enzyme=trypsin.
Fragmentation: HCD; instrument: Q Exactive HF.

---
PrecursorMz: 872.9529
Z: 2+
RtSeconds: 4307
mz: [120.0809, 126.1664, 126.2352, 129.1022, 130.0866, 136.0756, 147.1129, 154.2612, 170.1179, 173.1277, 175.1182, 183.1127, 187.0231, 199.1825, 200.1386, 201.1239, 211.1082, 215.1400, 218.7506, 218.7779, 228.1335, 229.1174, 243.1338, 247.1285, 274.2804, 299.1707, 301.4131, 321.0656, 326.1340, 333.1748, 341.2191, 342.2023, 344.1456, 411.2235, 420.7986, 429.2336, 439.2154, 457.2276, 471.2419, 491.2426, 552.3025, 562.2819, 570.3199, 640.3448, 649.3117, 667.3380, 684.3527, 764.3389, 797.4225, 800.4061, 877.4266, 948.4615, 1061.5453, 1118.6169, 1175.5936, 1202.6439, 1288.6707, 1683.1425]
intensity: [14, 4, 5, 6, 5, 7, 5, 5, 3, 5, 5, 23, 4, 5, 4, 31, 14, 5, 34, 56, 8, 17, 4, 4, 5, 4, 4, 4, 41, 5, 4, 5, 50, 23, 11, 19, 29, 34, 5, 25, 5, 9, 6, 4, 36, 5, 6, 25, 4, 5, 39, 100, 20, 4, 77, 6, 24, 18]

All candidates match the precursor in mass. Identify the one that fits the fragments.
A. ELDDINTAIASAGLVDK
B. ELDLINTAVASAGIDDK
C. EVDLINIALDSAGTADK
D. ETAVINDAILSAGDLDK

C - EVDLINIALDSAGTADK. Series b and y, matched ions: 2 for A, 3 for B, 17 for C and 1 for D.

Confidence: firm, 99%
Fragment annotation: y1-H2O (129.10) | y1-NH3 (130.09) | y1 (147.11) | internal IN-CO (200.14) | a2 (201.12) | b2-H2O (211.11) | internal IN (228.13) | b2 (229.12) | internal NIA (299.17) | b3-H2O (326.13) | y3 (333.17) | internal LIN (341.22) | internal DLI (342.20) | b3 (344.15) | a4 (429.23) | y9++ (439.22) | b4 (457.23) | y5 (491.24) | b5-H2O (552.30) | y6 (562.28) | b5 (570.32) | y7 (649.31) | b6-NH3 (667.34) | b6 (684.35) | y8 (764.34) | y9 (877.43) | y10 (948.46) | y11 (1061.55) | y12 (1175.59) | y13 (1288.67)